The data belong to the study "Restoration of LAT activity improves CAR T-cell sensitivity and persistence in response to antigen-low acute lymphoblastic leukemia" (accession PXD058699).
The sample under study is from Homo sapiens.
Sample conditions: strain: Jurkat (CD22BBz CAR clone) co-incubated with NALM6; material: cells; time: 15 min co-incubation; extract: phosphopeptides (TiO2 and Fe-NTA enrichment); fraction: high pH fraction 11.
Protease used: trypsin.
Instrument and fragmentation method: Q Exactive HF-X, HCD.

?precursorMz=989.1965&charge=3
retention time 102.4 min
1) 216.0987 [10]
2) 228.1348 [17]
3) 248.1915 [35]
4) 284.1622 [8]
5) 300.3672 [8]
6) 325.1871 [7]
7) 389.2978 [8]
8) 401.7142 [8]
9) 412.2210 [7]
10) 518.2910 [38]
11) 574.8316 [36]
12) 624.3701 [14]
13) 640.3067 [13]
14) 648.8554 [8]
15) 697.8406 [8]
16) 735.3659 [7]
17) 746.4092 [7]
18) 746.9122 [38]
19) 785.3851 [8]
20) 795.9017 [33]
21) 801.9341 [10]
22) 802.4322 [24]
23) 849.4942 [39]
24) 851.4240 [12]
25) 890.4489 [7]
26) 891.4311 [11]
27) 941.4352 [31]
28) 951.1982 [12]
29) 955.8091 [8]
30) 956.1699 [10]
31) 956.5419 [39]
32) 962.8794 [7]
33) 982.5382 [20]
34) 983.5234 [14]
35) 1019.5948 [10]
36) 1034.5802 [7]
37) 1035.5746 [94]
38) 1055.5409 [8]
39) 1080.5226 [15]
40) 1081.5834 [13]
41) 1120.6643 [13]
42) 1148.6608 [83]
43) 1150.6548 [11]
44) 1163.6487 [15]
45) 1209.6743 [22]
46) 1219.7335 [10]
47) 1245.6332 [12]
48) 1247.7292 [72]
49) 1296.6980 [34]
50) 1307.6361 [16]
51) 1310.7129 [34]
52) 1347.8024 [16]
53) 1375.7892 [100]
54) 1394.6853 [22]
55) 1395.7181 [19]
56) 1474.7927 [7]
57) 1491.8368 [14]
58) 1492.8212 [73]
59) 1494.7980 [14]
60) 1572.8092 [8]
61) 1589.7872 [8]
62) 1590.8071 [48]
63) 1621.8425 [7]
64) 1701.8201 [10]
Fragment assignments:
- 248.1915: y2+
- 640.3067: y6+
- 802.4322: y7+
- 401.7142: y7++
- 1080.5226: y9+
- 1307.6361: y12+
- 1394.6853: y13+
- 697.8406: y13++
- 1590.8071: y15+
- 795.9017: y15++
- 389.2978: b3+
- 849.4942: b7+
- 1035.5746: b8+
- 518.2910: b8++
- 1148.6608: b9+
- 574.8316: b9++
- 1247.7292: b10+
- 624.3701: b10++
- 1375.7892: b11+
- 1163.6487: b20++
- 982.5382: y9-H3PO4+
- 1209.6743: y12-H3PO4+
- 1296.6980: y13-H3PO4+
- 648.8554: y13-H3PO4++
- 1492.8212: y15-H3PO4+
- 1572.8092: y15-H2O+
- 746.9122: y15-H3PO4++
- 1701.8201: y16-NH3+
- 851.4240: y16-NH3++
- 1310.7129: b24-H3PO4++
- 1120.6643: a9+
- 1219.7335: a10+
- 956.5419: parent-H3PO4+++
- 983.5234: parent-NH3+++
- 216.0987: int(SGA)
- 228.1348: int(VQ)
- 284.1622: int(PVS)
- 325.1871: int(VQP)
- 412.2210: int(QPVS)
Ranking: {"LIR[+6.0201]PEYAWIVQPVSGAVYDR[+6.0201]PGAS[+79.9663]PK[+4.0251]": "confident"}
Calculated monoisotopic mass: 2964.5603 Da
Mass error: +2.5 ppm
Matched intensity: 80%
Cleavages seen: 12 of 25
From protein: Nuclear pore complex protein Nup160 (NUP160, Q12769)
Protein positions: 1134-1159
Neutral mass: 2964.568 Da
Residues the ladder does not order: L1-R3, P4-A7, P12-V13, G15-V17, Y18-D19, P21-S24, P25-K26